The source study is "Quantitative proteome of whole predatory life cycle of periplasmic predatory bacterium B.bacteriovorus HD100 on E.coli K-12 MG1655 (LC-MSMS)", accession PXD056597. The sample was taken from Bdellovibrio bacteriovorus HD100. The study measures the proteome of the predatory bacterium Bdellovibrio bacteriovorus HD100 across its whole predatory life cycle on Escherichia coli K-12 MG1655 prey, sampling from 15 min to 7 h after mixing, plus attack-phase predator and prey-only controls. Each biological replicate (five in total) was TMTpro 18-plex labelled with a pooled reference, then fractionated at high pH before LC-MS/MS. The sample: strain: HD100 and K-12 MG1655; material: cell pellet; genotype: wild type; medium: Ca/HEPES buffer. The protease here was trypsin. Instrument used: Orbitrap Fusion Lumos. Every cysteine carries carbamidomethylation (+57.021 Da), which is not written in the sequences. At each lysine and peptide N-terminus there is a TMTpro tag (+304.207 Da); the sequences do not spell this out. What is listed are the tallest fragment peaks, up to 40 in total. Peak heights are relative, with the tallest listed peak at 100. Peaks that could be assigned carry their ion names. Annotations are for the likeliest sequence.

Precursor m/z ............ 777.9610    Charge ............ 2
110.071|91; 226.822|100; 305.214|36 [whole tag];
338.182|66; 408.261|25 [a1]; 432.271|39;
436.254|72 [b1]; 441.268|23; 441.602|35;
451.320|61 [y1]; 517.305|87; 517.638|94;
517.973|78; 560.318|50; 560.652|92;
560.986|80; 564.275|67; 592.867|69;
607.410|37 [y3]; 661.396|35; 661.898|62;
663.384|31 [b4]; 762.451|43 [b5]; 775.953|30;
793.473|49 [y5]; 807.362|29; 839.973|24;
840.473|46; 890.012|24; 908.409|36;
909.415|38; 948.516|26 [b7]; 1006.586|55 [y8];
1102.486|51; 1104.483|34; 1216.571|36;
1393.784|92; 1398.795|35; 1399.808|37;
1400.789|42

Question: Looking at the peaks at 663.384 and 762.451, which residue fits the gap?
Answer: That is a gap of 99.067, so it matches valine (V) (residue mass 99.068).

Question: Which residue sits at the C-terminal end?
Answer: K, lysine.

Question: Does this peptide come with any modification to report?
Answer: No, there is none to report.

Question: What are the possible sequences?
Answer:
1) MIGGVGEGVK - 0.99
Probably co-isolated: KFAQTHIDEVIIGHTNEPEYR/4 at m/z 777.17, with 338.182 is y2, 564.275 is y4, 807.362 is y6, 908.409 is y7, 1102.486 is y9